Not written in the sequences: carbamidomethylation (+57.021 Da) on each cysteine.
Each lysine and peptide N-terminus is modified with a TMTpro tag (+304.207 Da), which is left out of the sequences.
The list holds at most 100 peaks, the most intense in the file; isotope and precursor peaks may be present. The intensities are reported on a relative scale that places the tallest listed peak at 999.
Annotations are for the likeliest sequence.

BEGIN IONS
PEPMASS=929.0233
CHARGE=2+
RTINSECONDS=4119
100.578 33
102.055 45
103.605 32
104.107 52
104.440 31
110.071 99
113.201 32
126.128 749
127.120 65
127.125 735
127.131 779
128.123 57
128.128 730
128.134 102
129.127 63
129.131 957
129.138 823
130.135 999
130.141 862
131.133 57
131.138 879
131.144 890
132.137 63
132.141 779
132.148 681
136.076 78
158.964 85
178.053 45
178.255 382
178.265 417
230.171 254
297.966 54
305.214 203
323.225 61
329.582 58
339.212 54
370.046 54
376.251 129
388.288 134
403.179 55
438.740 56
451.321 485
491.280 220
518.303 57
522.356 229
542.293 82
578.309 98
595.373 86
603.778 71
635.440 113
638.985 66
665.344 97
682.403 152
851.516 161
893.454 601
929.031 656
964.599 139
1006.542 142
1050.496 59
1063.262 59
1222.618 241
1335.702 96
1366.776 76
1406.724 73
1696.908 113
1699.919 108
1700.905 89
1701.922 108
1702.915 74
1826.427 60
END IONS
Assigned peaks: 451.32 is y1, 522.36 is y2, 635.44 is y3, 851.52 is y5, 964.60 is y6, 1366.78 is y10, 376.25 is b1, 491.28 is b2, 578.31 is b3, 665.34 is b4, 893.45 is b6, 1006.54 is b7, 1222.62 is b9, 1335.70 is b10, 1406.72 is b11, 929.03 is p++, 102.06 is Imm-E, 305.21 is whole tag, 126.13 is tag reporter, 127.12 is tag reporter, 127.13 is tag reporter, 127.13 is tag reporter, 128.12 is tag reporter, 128.13 is tag reporter, 128.13 is tag reporter, 129.13 is tag reporter, 129.13 is tag reporter, 129.14 is tag reporter, 130.14 is tag reporter, 130.14 is tag reporter, 131.13 is tag reporter, 131.14 is tag reporter, 131.14 is tag reporter, 132.14 is tag reporter, 132.14 is tag reporter, 132.15 is tag reporter
First choice: ADSSLDLSELAK - 90%
Modifications: only the fixed ones | Elemental formula: C68[13C]14H139N15[15N]4O28 | Calculated monoisotopic mass: 1856.0388 Da | Error: -3.6 ppm | Backbone bonds with an ion: 9 of 11 | Protein match: GIT ArfGAP 2 (Git2, E9PVA6) | Residues: 253-264

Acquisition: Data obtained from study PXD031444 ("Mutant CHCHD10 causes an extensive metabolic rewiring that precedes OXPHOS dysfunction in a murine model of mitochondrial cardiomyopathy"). The sample analysed here came from Mus musculus. Protease for the digest: trypsin. MS instrument: Orbitrap Fusion Lumos | fragmentation: HCD.